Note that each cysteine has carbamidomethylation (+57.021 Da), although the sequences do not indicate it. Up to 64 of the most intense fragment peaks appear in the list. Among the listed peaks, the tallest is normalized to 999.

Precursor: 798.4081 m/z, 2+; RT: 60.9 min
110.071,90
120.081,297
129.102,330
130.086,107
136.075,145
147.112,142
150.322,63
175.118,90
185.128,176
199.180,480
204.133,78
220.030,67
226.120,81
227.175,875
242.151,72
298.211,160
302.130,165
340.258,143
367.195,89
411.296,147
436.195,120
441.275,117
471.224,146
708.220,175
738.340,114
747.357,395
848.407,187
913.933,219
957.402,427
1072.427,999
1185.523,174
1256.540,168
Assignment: ILIAIN(+0.98)GSVYDCTR
Confidence: very high, 99%
Modified residues: deamidation on N6; Explained intensity: 58%; Backbone bonds with an ion: 7 of 13; From protein: Membrane-associated progesterone receptor component 1 (413164, A0A7M7R8M4); Location: 91-104; Protein's organism: Apis mellifera
Peak annotations:
136.075 immonium Y
175.118 y1
185.128 int(IA)
199.180 a2
227.175 b2
298.211 int(LIA)
340.258 b3
411.296 b4
436.195 y3
957.402 y8
1072.427 y9
1185.523 y10
1256.540 y11

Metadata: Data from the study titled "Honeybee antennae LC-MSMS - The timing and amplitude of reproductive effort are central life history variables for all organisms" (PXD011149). The sample was prepared from Apis mellifera. Enzymatic digestion was performed using trypsin. Instrument for these spectra: Q Exactive.